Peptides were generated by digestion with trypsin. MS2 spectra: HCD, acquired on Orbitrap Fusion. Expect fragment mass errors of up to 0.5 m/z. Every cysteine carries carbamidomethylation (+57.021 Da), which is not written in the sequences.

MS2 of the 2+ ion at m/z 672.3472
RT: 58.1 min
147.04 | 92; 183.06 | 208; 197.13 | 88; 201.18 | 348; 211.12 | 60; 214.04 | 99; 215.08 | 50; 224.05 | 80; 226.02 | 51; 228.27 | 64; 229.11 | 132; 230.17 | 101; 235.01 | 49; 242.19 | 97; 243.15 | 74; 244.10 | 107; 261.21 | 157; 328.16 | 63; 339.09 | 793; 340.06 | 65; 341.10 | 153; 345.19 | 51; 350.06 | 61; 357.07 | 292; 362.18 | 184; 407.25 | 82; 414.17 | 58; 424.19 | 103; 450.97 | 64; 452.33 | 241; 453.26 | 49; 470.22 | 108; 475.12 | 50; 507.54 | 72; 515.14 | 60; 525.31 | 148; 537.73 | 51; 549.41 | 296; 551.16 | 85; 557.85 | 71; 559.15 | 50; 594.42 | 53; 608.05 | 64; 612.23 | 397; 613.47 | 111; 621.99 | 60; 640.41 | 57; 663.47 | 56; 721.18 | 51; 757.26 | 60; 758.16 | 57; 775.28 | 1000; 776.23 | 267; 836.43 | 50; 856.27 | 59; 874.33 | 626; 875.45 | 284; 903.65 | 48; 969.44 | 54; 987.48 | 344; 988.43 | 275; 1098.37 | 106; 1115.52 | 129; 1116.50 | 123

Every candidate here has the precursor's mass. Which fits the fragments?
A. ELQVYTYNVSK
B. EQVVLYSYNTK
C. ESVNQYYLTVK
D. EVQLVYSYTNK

Option: D; peptide: EVQLVYSYTNK.

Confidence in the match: confident, 99%
Ion assignments: 147.04 is y1, 201.18 is a2, 211.12 is b2-H2O, 229.11 is b2, 244.10 is y2-NH3, 261.21 is y2, 339.09 is b3-H2O, 345.19 is y3-NH3, 357.07 is b3, 362.18 is y3, 452.33 is b4-H2O, 470.22 is b4, 525.31 is y4, 549.41 is y9-H2O++, 612.23 is y5, 663.47 is prec-H2O++, 757.26 is y6-H2O, 775.28 is y6, 776.23 is y6 isotope, 874.33 is y7, 875.45 is y7 isotope, 969.44 is y8-H2O, 987.48 is y8, 988.43 is y8 isotope, 1115.52 is y9